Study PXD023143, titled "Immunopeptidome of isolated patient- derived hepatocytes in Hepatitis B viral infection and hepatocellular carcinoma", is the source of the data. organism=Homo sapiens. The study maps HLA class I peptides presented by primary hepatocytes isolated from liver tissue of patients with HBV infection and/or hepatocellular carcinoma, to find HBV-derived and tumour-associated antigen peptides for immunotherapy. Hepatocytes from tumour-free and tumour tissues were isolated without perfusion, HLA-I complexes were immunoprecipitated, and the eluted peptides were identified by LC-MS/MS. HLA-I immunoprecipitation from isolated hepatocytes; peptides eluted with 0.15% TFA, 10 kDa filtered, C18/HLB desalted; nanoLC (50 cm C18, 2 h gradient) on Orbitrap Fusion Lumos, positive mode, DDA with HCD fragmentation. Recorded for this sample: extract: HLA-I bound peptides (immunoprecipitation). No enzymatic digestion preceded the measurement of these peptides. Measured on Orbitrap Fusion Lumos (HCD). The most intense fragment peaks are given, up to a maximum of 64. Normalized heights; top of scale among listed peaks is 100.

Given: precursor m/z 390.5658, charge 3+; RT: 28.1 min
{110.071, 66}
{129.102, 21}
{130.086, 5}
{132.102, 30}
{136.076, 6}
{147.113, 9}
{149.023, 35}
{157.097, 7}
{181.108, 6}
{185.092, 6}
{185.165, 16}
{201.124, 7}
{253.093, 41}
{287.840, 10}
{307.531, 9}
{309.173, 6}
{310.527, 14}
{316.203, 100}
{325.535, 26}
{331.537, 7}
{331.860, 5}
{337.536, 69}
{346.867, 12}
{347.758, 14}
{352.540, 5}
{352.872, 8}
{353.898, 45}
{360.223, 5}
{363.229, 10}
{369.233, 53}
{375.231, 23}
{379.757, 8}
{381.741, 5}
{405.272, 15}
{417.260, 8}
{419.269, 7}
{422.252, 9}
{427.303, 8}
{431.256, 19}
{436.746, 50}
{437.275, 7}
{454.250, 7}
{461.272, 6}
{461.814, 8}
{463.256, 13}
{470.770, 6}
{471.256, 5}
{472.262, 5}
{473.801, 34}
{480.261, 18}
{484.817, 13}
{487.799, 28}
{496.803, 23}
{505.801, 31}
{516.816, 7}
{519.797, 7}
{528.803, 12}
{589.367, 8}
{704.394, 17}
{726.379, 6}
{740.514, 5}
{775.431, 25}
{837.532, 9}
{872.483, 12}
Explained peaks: 110.071 -> immonium H, 132.102 -> y1, 253.093 -> b2, 369.233 -> parent-CH4SO^3, 454.250 -> b7-H2O^2, 463.256 -> b7^2, 484.817 -> y8-CH4SO^2, 516.816 -> y8^2, 519.797 -> b8^2, 740.514 -> y6-CH4SO
Leading candidate: HDLKRKM(ox)IL - very high, 99%
Modified residues: oxidation on M7 | Monoisotopic mass: 1168.6750 Da | Precursor error: +0.4 ppm | Intensity explained: 22% | Bonds covered: 4 of 8 | Taxon: Homo sapiens
Looks chimeric with: VLSPADKTNVK, charge 3, m/z 391.23; its peaks: 147.113 -> y1, 360.223 -> y3, 461.272 -> y4, 589.367 -> y5, 704.394 -> y6, 775.431 -> y7, 872.483 -> y8